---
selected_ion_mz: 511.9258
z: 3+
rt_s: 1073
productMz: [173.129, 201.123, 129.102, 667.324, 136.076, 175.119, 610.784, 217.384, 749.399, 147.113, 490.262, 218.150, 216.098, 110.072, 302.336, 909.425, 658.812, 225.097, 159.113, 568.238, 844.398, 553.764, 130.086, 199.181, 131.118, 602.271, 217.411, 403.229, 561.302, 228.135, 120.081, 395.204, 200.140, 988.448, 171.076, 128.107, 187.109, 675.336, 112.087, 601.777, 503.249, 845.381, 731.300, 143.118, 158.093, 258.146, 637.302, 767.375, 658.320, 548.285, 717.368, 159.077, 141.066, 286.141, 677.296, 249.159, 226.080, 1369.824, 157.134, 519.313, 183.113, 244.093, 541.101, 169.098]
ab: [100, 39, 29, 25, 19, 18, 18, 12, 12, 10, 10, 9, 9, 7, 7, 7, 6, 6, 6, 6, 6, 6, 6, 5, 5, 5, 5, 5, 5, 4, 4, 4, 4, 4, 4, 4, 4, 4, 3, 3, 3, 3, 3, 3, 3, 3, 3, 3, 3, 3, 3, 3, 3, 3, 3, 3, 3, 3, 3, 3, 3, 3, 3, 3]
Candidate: SLLNTSEQENSRR, confident, 99%
Mass error: +0.8 ppm | Bonds covered: 5 of 12 | Neutral mass: 1532.756 Da | Order not fixed by the main ion series: S1-L2, T5-E7, Q8-R12
Identified fragments: 175.12 [y1], 395.20 [y6 2+], 553.76 [y9 2+], 610.78 [y10 2+], 667.32 [y11 2+], 201.12 [b2], 158.09 [y1-NH3], 988.45 [y8-NH3], 601.78 [y10-H2O 2+], 602.27 [y10-NH3 2+], 658.32 [y11-H2O 2+], 658.81 [y11-NH3 2+], 183.11 [b2-H2O], 173.13 [a2], 200.14 [internal LN-CO], 216.10 [internal NT], 228.14 [internal LN], 244.09 [internal EN], 112.09 [immonium R-NH3]
Apparently also in the isolation window: SHVDEYENASVER/3 at m/z 512.23, with 225.10 [b2], 403.23 [y3], 490.26 [y4], 561.30 [y5], 568.24 [b5], 731.30 [b6]

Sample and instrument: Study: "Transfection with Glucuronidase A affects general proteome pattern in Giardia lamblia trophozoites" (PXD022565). The sample analysed here came from Giardia duodenalis assemblage B. The proteins were cleaved with trypsin. Instrument: Q Exactive HF; fragmentation: HCD.